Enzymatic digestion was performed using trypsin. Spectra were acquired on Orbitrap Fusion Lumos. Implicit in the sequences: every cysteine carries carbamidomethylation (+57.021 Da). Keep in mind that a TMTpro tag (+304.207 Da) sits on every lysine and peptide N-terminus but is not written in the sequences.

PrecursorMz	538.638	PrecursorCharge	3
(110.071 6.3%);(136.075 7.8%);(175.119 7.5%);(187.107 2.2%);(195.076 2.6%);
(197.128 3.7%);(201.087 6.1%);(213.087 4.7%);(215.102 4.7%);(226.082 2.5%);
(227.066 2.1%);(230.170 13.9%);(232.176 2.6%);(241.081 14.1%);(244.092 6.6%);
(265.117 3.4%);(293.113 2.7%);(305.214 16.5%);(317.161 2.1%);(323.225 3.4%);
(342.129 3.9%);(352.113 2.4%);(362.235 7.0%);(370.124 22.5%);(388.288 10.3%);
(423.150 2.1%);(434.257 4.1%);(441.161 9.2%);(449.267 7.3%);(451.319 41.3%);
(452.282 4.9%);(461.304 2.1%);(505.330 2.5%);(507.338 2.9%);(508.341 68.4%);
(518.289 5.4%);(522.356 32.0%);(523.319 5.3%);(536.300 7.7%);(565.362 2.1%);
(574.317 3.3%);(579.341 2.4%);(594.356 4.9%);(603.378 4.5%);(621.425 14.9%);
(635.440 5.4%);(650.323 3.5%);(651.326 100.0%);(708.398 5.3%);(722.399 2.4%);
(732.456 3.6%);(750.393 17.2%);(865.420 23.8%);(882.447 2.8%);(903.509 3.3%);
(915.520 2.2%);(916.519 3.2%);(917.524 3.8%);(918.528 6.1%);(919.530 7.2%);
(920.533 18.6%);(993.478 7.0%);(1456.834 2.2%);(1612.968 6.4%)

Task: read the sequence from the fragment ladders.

With m/z 538.638 and charge 3+, the precursor has a neutral mass of 1612.892 Da.

Beginning at water plus a proton (19.018), read the y ions from the C-terminus:
y1 451.319: +432.301 = K(+304.21)
y2 508.341: +57.022 = G
y3 621.425: +113.084 = L/I
From the last y ion up to MH+: 992.47 = an unread stretch

Take a proton (1.007) as the start and read the b series from the N-terminus:
b1 362.235: +361.228 = G with the terminal +304.21
b2 449.267: +87.032 = S
b3 536.300: +87.033 = S
b4 651.326: +115.026 = D
b5 750.393: +99.067 = V
b6 865.420: +115.027 = D
b7 993.478: +128.058 = Q
Mass difference, last b ion to MH+ minus H2O: 602.41 = an unread stretch

The peptide GSSDVDQLGK is the match, with a theoretical mass of 1612.892 Da. The mass differences alone cannot distinguish L from I.

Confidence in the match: near certain, 99%
Peak assignments:
451.319  y1+
508.341  y2+
621.425  y3+
362.235  b1+
449.267  b2+
536.300  b3+
651.326  b4+
750.393  b5+
865.420  b6+
993.478  b7+
732.456  y4-NH3+
574.317  y8-H2O++
518.289  b3-H2O+
722.399  a5+
187.107  int DV-CO
215.102  int DV
244.092  int DQ
305.214  cleaved tag